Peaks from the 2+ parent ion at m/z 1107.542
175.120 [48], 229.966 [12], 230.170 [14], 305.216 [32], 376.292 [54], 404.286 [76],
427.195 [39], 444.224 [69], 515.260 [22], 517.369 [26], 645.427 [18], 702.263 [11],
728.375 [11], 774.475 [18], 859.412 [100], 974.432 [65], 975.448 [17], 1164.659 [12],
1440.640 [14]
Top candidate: (+304.21)-VLQEYTSDDMNVAPGDR
Estimated probability: 0.99
Modifications: a TMTpro tag on the N-terminus; Molecular formula: C87[13C]7H149N23[15N]2O34S; Monoisotopic mass: 2213.0595 Da; Source protein: Brefeldin A-inhibited guanine nucleotide-exchange protein 2 (Arfgef2, A2A5R2); Protein positions: 1314-1330; Protein's organism: Mus musculus; Precursor neutral mass: 2213.069 Da
Peak identities:
| m/z | ion |
|---|---|
| 175.12 | y1 |
| 444.22 | y4 |
| 515.26 | y5 |
| 728.38 | y7 |
| 859.41 | y8 |
| 974.43 | y9 |
| 404.29 | b1 |
| 517.37 | b2 |
| 645.43 | b3 |
| 774.48 | b4 |
| 427.20 | y4-NH3 |
| 376.29 | a1 |
| 305.22 | tag ion |

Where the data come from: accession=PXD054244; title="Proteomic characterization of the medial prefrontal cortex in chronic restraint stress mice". The sample was taken from Mus musculus. Experimental condition: material: medial prefrontal cortex. Enzyme used for proteolysis: trypsin. The spectra were recorded on Orbitrap Fusion Lumos.